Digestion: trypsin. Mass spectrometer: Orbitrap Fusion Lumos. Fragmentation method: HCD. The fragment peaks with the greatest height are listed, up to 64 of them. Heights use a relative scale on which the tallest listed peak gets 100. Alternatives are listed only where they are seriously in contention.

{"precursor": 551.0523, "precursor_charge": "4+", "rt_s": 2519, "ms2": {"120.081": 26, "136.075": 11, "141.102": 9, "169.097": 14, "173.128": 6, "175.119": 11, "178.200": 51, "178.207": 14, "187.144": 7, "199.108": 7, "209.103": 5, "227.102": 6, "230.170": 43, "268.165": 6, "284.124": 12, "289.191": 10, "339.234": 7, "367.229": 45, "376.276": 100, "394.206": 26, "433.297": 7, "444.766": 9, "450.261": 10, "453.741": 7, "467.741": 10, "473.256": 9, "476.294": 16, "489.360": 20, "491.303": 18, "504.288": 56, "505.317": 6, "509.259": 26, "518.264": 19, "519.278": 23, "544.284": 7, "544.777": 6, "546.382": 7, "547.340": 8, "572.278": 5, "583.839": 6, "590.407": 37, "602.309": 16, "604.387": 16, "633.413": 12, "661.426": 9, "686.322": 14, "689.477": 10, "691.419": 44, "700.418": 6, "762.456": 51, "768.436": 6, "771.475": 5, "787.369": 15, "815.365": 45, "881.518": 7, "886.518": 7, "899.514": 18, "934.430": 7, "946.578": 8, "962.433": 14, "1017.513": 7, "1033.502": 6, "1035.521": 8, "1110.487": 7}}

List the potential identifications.
- [TMT6plex]-HHPADFTPAVHASLDK[TMT6plex] (confidence 0.99)

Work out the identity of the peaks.
376.276 is y1+, 491.303 is y2+, 604.387 is y3+, 691.419 is y4+, 762.456 is y5+, 899.514 is y6+, 450.261 is y6++, 583.839 is y9++, 367.229 is b1+, 504.288 is b2+, 394.206 is b5++, 467.741 is b6++, 1035.521 is b7+, 518.264 is b7++, 602.309 is b9++, 1017.513 is b7-H2O+, 509.259 is b7-H2O++, 339.234 is a1+, 476.294 is a2+, 141.102 is int(PA-CO), 169.097 is int(PA), 199.108 is int(TP), 209.103 is int(HA), 268.165 is int(PAV), 284.124 is int(PAD), 120.081 is immonium F, 230.170 is intact tag

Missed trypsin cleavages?
No missed sites.

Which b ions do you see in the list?
b1, b2, b5, b6, b7 and b9.

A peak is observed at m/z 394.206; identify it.
The peak at m/z 394.206 is b5++: the first 5 residues (HHPAD), charge 2+.